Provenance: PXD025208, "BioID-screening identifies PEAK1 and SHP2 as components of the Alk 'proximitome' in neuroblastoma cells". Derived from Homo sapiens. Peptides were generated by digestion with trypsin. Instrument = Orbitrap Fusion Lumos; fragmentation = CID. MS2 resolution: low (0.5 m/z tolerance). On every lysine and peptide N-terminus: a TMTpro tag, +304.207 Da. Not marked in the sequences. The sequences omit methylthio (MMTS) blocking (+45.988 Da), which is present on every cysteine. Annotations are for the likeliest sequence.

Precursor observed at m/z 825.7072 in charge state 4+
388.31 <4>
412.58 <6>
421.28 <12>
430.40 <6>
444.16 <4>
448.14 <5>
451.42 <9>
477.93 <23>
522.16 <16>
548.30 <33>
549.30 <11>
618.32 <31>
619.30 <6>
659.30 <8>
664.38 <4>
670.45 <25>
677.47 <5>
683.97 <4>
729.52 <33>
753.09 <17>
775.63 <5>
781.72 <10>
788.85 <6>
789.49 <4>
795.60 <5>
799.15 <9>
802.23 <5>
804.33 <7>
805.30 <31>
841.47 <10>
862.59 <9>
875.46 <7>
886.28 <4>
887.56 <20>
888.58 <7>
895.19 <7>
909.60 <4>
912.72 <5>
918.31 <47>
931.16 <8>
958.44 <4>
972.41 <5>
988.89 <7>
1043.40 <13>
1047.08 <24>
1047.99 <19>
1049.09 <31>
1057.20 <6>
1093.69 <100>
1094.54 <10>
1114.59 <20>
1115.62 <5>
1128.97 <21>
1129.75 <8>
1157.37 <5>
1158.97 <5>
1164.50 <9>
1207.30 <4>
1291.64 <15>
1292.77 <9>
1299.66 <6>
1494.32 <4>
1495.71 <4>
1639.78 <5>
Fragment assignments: y1 at 451.42; y2 at 548.30; y3 at 677.47; y5 at 887.56; y5^2+ at 444.16; y6 at 958.44; y9 at 1291.64; y11^2+ at 931.16; y14^2+ at 1093.69; y14^3+ at 729.52; y15^2+ at 1128.97; y15^3+ at 753.09; y16^2+ at 1164.50; b4 at 618.32; b8 at 972.41; b9 at 1043.40; b10 at 1114.59; b14^2+ at 788.85; b15^3+ at 670.45; b18^3+ at 781.72; b19^2+ at 1207.30; b19^3+ at 805.30; b22^3+ at 918.31; b7-H2O at 841.47; y10^2+ or y19^3+ at 862.59; y2 isotope at 549.30; b4 isotope at 619.30; y5 isotope at 888.58; b10 isotope at 1115.62; y9 isotope at 1292.77
Top hit: AAGNPGSLAAPIDHKPCSAPLEPK [confident]
Modified residues: only the fixed ones; Chemical formula: C127[13C]21H242N32[15N]6O41S2; Precursor error: +0.3 ppm; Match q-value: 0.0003; Measured neutral mass: 3298.800 Da; Residues whose order the peaks leave open: A1-N4, P5-L8, P11-D13, P16-S18, P20-L21